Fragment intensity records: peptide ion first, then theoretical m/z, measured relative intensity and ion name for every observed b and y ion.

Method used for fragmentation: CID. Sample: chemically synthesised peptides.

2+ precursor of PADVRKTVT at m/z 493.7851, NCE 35
169.097 / 60 b2
219.134 / 20 y2
284.124 / 180 b3
302.692 / 20 y5^2
334.198 / 40 b6^2
352.227 / 80 y6^2
383.193 / 20 b4
384.722 / 80 b7^2
409.740 / 100 y7^2
434.256 / 1000 b8^2
445.259 / 100 y8^2
448.277 / 20 y4
539.294 / 30 b5
604.378 / 40 y5
667.389 / 90 b6
703.446 / 190 y6
768.436 / 30 b7
818.473 / 130 y7
867.505 / 20 b8
889.510 / 50 y8

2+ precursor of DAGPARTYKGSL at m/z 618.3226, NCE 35
187.071 / 10 b2
244.093 / 10 b3
276.155 / 20 y3
404.250 / 80 y4
416.701 / 20 b8^2
480.749 / 30 b9^2
496.780 / 170 y9^2
509.259 / 210 b10^2
525.291 / 360 y10^2
552.775 / 190 b11^2
560.809 / 1000 y11^2
567.314 / 20 y5
568.284 / 60 b6
668.361 / 30 y6
669.331 / 50 b7
824.462 / 30 y7
832.395 / 280 b8
895.500 / 10 y8
960.490 / 200 b9
992.552 / 40 y9
1017.511 / 30 b10
1049.574 / 30 y10

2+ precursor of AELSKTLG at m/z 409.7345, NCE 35
189.123 / 20 y2
201.087 / 490 b2
290.171 / 10 y3
309.695 / 50 y6^2
314.171 / 140 b3
315.676 / 20 b6^2
372.219 / 120 b7^2
374.216 / 20 y7^2
401.203 / 140 b4
418.266 / 40 y4
505.298 / 350 y5
529.298 / 20 b5
618.382 / 1000 y6
630.346 / 30 b6
743.430 / 20 b7

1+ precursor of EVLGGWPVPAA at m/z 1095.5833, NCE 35
454.266 / 250 y5
640.345 / 90 y6
642.325 / 210 b6
697.367 / 40 y7
739.377 / 40 b7
754.388 / 60 y8
838.446 / 1000 b8
867.472 / 150 y9
935.499 / 30 b9
1006.536 / 330 b10

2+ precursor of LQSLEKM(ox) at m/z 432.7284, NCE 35
166.053 / 160 y1
242.150 / 340 b2
268.641 / 20 y4^2
294.148 / 50 y2
312.157 / 20 y5^2
329.182 / 60 b3
350.205 / 20 b6^2
376.186 / 50 y6^2
423.191 / 1000 y3
536.275 / 90 y4
571.309 / 30 b5
623.307 / 900 y5
699.404 / 80 b6
751.365 / 30 y6

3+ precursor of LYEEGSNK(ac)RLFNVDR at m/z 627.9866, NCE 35
277.155 / 80 b2
406.197 / 20 b3
460.259 / 10 y7^2
503.257 / 20 y4
535.240 / 40 b4
545.312 / 20 y8^2
560.275 / 10 b9^2
602.333 / 30 y9^2
616.817 / 30 b10^2
645.849 / 30 y10^2
650.326 / 20 y5
674.360 / 230 y11^2
690.351 / 20 b11^2
738.881 / 290 y12^2
803.403 / 1000 y13^2
884.934 / 130 y14^2

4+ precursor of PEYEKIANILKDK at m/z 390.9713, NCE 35
147.113 / 70 y1
195.621 / 20 y3^2
227.103 / 200 b2
244.153 / 70 y6^3
252.163 / 40 y4^2
262.140 / 160 y2
305.527 / 210 y8^3
308.705 / 40 y5^2
324.155 / 20 b5^2
348.225 / 120 y9^3
365.727 / 70 y6^2
380.697 / 50 b6^2
401.245 / 360 y7^2
416.216 / 30 b7^2
433.915 / 10 b11^3
445.594 / 270 y11^3
457.787 / 410 y8^2
473.237 / 1000 b8^2
488.608 / 50 y12^3
503.319 / 290 y4
519.209 / 170 b4
521.835 / 100 y9^2
529.779 / 150 b9^2
586.356 / 50 y10^2
616.403 / 50 y5
647.304 / 90 b5
650.369 / 40 b11^2
730.446 / 50 y6
801.483 / 20 y7
945.468 / 20 b8